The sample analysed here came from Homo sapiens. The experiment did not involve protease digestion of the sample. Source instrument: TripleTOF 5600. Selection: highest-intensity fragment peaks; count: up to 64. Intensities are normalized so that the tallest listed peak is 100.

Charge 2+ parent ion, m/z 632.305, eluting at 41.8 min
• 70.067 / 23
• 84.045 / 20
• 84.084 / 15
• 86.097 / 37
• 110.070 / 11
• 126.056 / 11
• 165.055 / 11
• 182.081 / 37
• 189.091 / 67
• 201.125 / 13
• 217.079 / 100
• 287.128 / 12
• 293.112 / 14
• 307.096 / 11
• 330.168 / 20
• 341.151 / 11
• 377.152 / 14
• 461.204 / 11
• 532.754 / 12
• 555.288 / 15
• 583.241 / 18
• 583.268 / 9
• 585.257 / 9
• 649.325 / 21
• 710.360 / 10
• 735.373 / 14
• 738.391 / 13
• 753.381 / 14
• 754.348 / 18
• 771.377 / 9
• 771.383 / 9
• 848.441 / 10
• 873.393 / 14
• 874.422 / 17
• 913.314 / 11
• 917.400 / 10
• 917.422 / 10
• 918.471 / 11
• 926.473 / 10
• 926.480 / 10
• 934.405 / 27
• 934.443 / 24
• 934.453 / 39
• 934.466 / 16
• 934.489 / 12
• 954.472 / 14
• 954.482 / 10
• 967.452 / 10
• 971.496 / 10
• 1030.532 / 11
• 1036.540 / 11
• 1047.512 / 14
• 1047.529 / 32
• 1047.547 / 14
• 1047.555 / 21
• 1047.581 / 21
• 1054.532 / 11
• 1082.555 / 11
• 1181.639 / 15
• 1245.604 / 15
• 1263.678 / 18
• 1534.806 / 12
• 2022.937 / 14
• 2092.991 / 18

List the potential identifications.
SEIYRFGTQY (0.99)

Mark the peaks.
[(182.081, "y1 +Y"), (771.377, "y6"), (934.443, "y7 +Y"), (1047.529, "y8 +I"), (217.079, "b2 +SE"), (330.168, "b3 +I"), (649.325, "b5 +YR"), (954.472, "b8 +FGT"), (293.112, "y2-NH3"), (753.381, "y6-H2O"), (754.348, "y6-NH3"), (917.422, "y7-NH3"), (532.754, "b9-H2O++"), (926.473, "a8"), (84.045, "Imm-E-H2O"), (86.097, "Imm-L/I")]

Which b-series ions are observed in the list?
b2, b3, b5 and b8.

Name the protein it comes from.
Sodium-dependent multivitamin transporter (SLC5A6, Q9Y289), residues 90 to 99.

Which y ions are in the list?
y1, y6, y7 and y8.